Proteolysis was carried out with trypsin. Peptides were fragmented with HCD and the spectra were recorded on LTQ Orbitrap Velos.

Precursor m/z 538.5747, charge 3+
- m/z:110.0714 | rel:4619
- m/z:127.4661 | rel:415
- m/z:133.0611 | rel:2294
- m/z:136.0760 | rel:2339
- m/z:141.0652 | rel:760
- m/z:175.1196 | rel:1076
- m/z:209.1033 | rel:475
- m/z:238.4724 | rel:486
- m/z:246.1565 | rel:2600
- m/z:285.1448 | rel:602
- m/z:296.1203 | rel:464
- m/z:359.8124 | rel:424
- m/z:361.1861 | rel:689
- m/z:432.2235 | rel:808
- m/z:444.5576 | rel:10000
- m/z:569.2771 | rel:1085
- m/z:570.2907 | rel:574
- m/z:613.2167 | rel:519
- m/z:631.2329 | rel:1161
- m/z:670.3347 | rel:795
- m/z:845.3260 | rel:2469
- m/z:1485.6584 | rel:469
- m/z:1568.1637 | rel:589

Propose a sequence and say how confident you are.
EDRDDVDVTHADAR [99%]

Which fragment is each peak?
110.0714 is imm. H, 175.1196 is y1, 209.1033 is internal-HA, 246.1565 is y2, 285.1448 is y5++, 361.1861 is y3, 432.2235 is y4, 569.2771 is y5, 613.2167 is b5-H2O, 631.2329 is b5, 670.3347 is y6, 845.3260 is b7

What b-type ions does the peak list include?
b5 and b7.

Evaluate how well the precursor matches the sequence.
The calculated value is m/z 538.5765, and the resulting error is -3.4 ppm.

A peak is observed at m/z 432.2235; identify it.
The identity of the m/z 432.2235 peak is y4: the last 4 residues (ADAR), charge 1+.

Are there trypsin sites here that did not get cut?
The count is 1, after R3.